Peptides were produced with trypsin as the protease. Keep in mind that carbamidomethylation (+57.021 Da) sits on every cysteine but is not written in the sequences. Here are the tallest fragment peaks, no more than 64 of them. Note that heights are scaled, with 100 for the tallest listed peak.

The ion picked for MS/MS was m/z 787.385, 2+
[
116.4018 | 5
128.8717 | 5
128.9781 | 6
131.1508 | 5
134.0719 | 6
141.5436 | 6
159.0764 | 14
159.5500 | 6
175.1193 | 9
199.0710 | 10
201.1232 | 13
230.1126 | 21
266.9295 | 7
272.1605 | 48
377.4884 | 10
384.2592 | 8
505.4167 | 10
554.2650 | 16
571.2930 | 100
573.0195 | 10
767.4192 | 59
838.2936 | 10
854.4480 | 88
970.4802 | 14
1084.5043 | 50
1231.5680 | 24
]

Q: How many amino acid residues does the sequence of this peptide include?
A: Peptide length = 15 residues.

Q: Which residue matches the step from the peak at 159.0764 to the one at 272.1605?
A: Subtraction gives 113.0841, which matches the residue mass of leucine or isoleucine (L/I) (113.0841).

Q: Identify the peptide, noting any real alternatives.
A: TGIAFDDSPVPANNR
Estimated confidence: confident

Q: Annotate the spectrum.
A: b2 at 159.0764, y1 at 175.1193, b3 at 272.1605, y5-NH3 at 554.2650, y5 at 571.2930, y7 at 767.4192, y8 at 854.4480, y10 at 1084.5043, y11 at 1231.5680